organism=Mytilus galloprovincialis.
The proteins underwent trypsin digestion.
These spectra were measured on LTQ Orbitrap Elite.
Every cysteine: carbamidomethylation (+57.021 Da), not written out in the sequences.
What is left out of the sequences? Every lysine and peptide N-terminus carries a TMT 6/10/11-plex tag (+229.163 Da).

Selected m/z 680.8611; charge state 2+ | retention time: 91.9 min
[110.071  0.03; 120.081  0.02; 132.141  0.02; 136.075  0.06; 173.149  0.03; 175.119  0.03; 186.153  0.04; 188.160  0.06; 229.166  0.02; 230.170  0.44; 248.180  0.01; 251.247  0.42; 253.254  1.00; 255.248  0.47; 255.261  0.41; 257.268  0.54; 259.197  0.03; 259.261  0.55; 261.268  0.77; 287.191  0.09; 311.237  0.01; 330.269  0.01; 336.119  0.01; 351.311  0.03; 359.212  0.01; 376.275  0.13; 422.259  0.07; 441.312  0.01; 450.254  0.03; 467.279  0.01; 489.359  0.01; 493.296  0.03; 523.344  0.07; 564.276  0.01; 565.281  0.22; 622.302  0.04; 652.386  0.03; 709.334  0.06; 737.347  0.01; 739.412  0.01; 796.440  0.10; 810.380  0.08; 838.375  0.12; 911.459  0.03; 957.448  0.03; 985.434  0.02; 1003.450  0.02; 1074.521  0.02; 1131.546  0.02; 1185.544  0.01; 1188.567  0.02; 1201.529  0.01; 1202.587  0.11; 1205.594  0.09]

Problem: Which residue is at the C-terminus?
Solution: That is lysine (K).

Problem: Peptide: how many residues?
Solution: Its length is 8 residues.

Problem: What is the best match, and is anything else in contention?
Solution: GYDGSEFK, 99%

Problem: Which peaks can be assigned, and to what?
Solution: 120.081 [Imm-F] | 136.075 [Imm-Y] | 230.170 [tag ion] | 259.197 [a_1] | 287.191 [b_1] | 376.275 [y_1] | 422.259 [a_2] | 450.254 [b_2] | 523.344 [y_2] | 565.281 [b_3] | 622.302 [b_4] | 652.386 [y_3] | 709.334 [b_5] | 739.412 [y_4] | 796.440 [y_5] | 810.380 [a_6] | 838.375 [b_6] | 911.459 [y_6] | 1074.521 [y_7]